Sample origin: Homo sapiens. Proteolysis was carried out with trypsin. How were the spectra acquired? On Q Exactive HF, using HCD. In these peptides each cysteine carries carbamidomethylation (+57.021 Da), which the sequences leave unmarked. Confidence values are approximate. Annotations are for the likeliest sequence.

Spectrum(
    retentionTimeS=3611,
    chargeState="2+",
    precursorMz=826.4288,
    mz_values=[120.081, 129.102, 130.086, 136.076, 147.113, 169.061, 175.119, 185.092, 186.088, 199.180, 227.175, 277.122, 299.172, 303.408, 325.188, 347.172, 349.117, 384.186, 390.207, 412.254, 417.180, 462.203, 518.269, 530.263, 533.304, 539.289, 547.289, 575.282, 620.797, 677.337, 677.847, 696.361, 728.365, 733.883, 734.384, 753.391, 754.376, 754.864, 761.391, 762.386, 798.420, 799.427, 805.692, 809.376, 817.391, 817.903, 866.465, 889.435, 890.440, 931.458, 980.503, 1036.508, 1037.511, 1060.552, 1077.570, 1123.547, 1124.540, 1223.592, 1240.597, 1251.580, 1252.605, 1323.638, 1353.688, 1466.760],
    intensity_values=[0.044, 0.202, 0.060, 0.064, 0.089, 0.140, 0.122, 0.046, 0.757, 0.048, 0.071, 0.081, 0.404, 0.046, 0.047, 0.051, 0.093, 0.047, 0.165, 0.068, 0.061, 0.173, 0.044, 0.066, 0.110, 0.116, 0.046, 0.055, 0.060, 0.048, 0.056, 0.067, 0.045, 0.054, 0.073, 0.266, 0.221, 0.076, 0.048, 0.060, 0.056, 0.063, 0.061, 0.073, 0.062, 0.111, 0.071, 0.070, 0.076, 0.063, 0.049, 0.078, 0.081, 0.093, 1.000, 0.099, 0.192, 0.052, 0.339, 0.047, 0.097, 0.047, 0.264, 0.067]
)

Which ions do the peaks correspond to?
- 1077.57: y10
- 186.09: b2
- 299.17: b3
- 1240.60: y11
- 753.39: y7
- 1353.69: y12
- 129.10: y1-H2O
- 390.21: ILM(diox) internal
- 169.06: b2-NH3
- 539.29: y10++
- 817.90: p-NH3++
- 533.30: y5
- 1060.55: y10-NH3
- 147.11: y1
- 277.12: LM(diox) internal
- 734.38: y13++ iso1
- 866.47: y8
- 227.18: IL internal
- 412.25: b4
- 696.36: y6
- 1466.76: y13
- 136.08: imm(Y)
- 620.80: y11++
- 130.09: y1-NH3
- 575.28: b5
- 733.88: y13++
- 1223.59: y11-NH3
- 980.50: y9
- 677.34: y12++
- 199.18: IL-CO internal
- 325.19: PNI internal
- 547.29: a5

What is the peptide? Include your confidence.
GQILM(diox)PNIGYGSNKK 90%

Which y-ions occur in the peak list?
y1, y5, y6, y7, y8, y9, y10, y11, y12 and y13.

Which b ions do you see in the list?
b2, b3, b4 and b5.

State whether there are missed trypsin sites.
Number missed: 1, directly after K14.

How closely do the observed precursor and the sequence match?
We calculate m/z 826.4272, so the error is +1.9 ppm.